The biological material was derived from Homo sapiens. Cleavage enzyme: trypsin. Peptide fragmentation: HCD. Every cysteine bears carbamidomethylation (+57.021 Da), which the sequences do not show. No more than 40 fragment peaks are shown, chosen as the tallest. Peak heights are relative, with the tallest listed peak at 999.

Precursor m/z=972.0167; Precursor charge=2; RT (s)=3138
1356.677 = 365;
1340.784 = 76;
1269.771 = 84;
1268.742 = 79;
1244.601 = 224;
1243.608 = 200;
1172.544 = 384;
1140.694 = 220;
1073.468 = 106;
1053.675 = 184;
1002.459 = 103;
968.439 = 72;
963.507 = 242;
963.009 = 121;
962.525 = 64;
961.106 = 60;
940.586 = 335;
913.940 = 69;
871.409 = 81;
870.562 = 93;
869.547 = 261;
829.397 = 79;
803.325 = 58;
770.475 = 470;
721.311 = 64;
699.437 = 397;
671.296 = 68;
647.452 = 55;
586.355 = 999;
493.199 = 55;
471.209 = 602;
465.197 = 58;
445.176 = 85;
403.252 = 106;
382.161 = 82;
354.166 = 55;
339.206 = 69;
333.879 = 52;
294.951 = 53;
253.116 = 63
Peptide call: MPSESAAQSLAVALPLQTK selected as M+1, probability 90%
Modifications: none
Elemental formula: C84H144N22O28S
Theoretical neutral mass: 1941.0241 Da
Explained intensity: 69%
Organism: Homo sapiens
Measured neutral mass: 1942.019 Da (M+1 peak)
Peak annotations:
- b4+, 445.176
- y5+, 586.355
- y6+, 699.437
- y7+, 770.475
- y8+, 869.547
- y9+, 940.586
- precursor-H2O++, 962.525
- precursor-NH3++, 963.009
- precursor-NH3++ 13C, 963.507
- b10+, 1002.459
- y10+, 1053.675
- y11+, 1140.694
- b12+, 1172.544
- b13+, 1243.608
- b13+ 13C, 1244.601
- y12+, 1268.742
- b14+, 1356.677